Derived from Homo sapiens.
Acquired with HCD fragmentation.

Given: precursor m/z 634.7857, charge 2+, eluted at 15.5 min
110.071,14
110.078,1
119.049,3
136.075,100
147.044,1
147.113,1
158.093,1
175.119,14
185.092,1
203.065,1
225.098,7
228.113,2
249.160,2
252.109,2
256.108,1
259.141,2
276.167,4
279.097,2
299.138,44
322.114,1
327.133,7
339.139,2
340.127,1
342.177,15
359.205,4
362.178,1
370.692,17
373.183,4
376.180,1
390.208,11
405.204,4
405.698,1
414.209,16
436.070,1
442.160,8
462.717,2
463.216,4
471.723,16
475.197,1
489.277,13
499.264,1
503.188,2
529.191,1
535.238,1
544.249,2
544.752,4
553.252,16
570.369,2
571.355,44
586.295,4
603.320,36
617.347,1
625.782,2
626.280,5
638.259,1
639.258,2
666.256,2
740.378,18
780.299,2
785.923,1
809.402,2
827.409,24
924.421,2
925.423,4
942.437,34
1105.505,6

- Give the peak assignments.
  {"175.119": "y1", "276.167": "y2", "390.208": "y3", "489.277": "y4", "603.320": "y5", "740.378": "y6", "370.692": "y6^2+", "827.409": "y7", "414.209": "y7^2+", "942.437": "y8", "471.723": "y8^2+", "1105.505": "y9", "553.252": "y9^2+", "327.133": "b2", "442.160": "b3", "529.191": "b4", "666.256": "b5", "780.299": "b6", "158.093": "y1-NH3", "259.141": "y2-NH3", "373.183": "y3-NH3", "586.295": "y5-NH3", "362.178": "y6-NH3^2+", "809.402": "y7-H2O", "405.204": "y7-H2O^2+", "405.698": "y7-NH3^2+", "924.421": "y8-H2O", "462.717": "y8-H2O^2+", "544.249": "y9-H2O^2+", "299.138": "a2", "638.259": "a5", "625.782": "precursor-H2O^2+", "203.065": "DS internal", "225.098": "SH internal", "252.109": "HN internal", "279.097": "YD internal", "322.114": "DSH-H2O internal", "339.139": "SHN internal", "340.127": "DSH internal", "503.188": "YDSH internal", "110.071": "immonium H", "136.075": "immonium Y"}

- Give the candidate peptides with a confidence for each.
  YYDSHNVNTR
Estimated confidence: 0.99

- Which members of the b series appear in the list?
  b2, b3, b4, b5 and b6.

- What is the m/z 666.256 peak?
  What appears at m/z 666.256 is b5, namely the first 5 residues (YYDSH), charge 1+.

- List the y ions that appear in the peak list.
  y1, y2, y3, y4, y5, y6, y7, y8 and y9.

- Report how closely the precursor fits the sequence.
  Using the theoretical m/z of 634.7864, one obtains an error of -1.0 ppm.